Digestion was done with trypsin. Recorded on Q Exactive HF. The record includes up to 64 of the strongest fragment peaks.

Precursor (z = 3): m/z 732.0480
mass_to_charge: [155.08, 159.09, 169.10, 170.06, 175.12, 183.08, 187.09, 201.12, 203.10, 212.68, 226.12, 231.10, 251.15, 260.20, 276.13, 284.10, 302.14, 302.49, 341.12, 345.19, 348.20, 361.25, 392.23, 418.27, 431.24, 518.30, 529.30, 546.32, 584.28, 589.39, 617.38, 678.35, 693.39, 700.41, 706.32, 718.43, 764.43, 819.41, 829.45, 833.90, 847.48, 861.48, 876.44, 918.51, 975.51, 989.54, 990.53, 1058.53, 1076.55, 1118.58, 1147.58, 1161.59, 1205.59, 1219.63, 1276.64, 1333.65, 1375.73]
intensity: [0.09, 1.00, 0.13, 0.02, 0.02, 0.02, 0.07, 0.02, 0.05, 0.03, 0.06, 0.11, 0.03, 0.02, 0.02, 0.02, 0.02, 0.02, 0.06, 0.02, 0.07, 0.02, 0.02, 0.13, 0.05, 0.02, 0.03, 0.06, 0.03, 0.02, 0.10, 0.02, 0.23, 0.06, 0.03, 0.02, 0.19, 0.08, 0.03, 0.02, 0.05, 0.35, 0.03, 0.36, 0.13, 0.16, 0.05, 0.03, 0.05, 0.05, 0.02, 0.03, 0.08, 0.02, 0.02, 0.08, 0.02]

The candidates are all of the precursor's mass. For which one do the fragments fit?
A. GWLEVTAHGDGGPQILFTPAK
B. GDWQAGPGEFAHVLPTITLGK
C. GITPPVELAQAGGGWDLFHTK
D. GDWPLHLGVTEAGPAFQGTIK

D = GDWPLHLGVTEAGPAFQGTIK. Matching b and y ions: 0 for A, 2 for B, 0 for C and 21 for D.

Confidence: 99%
Assigned peaks: GP internal = 155.08, Imm-W = 159.09, PA internal = 169.10, y4-17(2+) = 201.12, TE-28 internal = 203.10, AGP internal = 226.12, TE internal = 231.10, LH internal = 251.15, y2 = 260.20, FQ internal = 276.13, TEA internal = 302.14, b3-18 = 341.12, PLH internal = 348.20, y3 = 361.25, y4 = 418.27, y8(2+) = 431.24, y5-17 = 529.30, y5 = 546.32, PLHLGV internal = 617.38, y6 = 693.39, b6 = 706.32, y7 = 764.43, b7 = 819.41, y8 = 861.48, b8 = 876.44, y9 = 918.51, b9 = 975.51, y10 = 989.54, b10-18 = 1058.53, b10 = 1076.55, y11 = 1118.58, b11 = 1205.59, y12 = 1219.63, b12 = 1276.64, b13 = 1333.65, y14 = 1375.73